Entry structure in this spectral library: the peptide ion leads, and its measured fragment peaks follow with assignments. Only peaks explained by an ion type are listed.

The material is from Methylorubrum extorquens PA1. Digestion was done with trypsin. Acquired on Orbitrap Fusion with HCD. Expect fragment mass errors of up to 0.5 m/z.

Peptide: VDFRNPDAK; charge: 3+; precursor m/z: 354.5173
120.17 (18) "Imm-F"
129.17 (82) "y1-H2O"
147.08 (46) "y1"
187.07 (14) "a2"
200.15 (17) "y2-H2O"
218.12 (100) "y2"
333.15 (10) "y3"
424.50 (23) "y7^2"
430.29 (11) "y4"
481.88 (11) "y8^2"
544.36 (5) "y5"
700.41 (6) "y6"
Confidence: 99%

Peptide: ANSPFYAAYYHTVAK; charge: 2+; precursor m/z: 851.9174
120.21 (20) "Imm-F"
129.14 (20) "y1-H2O"
147.19 (14) "y1"
169.05 (19) "b2-NH3"
186.07 (45) "b2"
218.15 (29) "y2"
245.07 (51) "a3"
255.17 (13) "b3-H2O"
273.08 (25) "b3"
418.19 (16) "y4"
555.42 (25) "y5"
593.94 (13) "y10^2"
663.32 (20) "b6-NH3"
667.69 (11) "y11^2"
716.03 (100) "y12^2"
718.56 (26) "y6"
759.64 (43) "y13^2"
881.63 (38) "y7"
882.57 (20) "y7 13C"
952.55 (73) "y8"
953.69 (11) "y8 13C"
1023.53 (80) "y9"
1024.63 (36) "y9 13C"
1186.65 (61) "y10"
1187.69 (27) "y10 13C"
1333.79 (11) "y11"
1430.80 (12) "y12"
Confidence: 99%

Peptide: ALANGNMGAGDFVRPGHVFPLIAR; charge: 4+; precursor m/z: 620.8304
120.17 (9) "Imm-F"
157.12 (56) "a2 or y1-H2O"
185.13 (31) "b2"
285.29 (17) "y5^2"
341.17 (6) "y3-H2O"
569.48 (27) "y5"
584.96 (10) "y16^3"
604.04 (22) "y17^3"
647.56 (21) "y18^3"
681.39 (6) "y12^2"
716.42 (9) "y6"
755.34 (37) "y13^2"
812.80 (12) "y14^2"
841.24 (55) "y15^2"
876.68 (20) "y16^2"
905.39 (100) "y17^2"
Confidence: 99%

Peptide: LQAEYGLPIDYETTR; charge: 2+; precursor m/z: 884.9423
136.22 (9) "Imm-Y"
225.11 (14) "b2-NH3"
242.03 (48) "b2"
313.25 (19) "b3"
377.22 (11) "y3"
442.25 (10) "b4"
506.31 (11) "y4"
634.48 (8) "a6"
662.54 (6) "b6"
669.35 (10) "y5"
784.35 (9) "y6"
819.51 (8) "y14-H2O^2"
994.51 (100) "y8"
995.46 (25) "y8 13C"
1164.67 (26) "y10"
1327.68 (7) "y11"
1527.86 (8) "y13"
Confidence: 99%

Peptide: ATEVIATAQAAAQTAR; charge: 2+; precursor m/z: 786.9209
155.12 (14) "b2-H2O"
173.03 (10) "b2"
175.10 (9) "y1"
246.10 (10) "y2"
284.06 (37) "b3-H2O"
302.12 (29) "b3"
347.22 (10) "y3"
401.11 (52) "b4"
402.04 (14) "b4 13C"
475.21 (13) "y4"
496.27 (16) "b5-H2O"
514.33 (23) "b5"
515.44 (8) "b5 13C"
546.32 (32) "y5"
557.38 (9) "a6"
567.29 (9) "b6-H2O"
577.76 (7) "y12-H2O^2"
617.30 (26) "y6"
688.45 (59) "y7"
739.50 (13) "b8-H2O"
816.54 (58) "y8"
817.62 (10) "y8 13C"
887.49 (36) "y9"
888.45 (11) "y9 13C"
988.54 (62) "y10"
989.59 (10) "y10 13C"
1041.56 (16) "y11-H2O"
1059.64 (100) "y11"
1060.57 (23) "y11 13C"
1154.68 (9) "y12-H2O"
1172.68 (18) "y12"
1173.71 (13) "y12 13C"
Confidence: 99%